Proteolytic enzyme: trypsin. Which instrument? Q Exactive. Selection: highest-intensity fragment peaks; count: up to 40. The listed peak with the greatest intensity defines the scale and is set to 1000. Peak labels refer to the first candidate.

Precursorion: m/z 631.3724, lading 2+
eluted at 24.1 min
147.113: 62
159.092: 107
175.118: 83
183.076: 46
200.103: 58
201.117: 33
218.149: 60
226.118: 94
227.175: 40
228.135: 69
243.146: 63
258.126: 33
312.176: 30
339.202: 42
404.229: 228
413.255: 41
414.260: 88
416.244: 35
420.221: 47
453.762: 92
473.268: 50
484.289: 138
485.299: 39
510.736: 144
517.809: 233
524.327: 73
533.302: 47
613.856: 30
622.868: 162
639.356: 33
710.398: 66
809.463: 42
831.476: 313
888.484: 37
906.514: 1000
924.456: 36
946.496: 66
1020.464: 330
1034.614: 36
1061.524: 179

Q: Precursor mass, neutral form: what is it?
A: In daltons, 1260.730, from (m/z − 1.00728) × 2.

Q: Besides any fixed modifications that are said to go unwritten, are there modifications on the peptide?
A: Negative.

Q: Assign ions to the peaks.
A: 175.118 y1; 228.135 b2; 243.146 internal-NK; 312.176 y2; 339.202 b3-NH3; 453.762 y8++; 517.809 y9++; 524.327 y4; 622.868 precursor-NH3++; 639.356 y5; 710.398 y6; 809.463 y7; 906.514 y8; 1034.614 y9

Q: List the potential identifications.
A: LNKPVADVLHR
Conf.: almost certain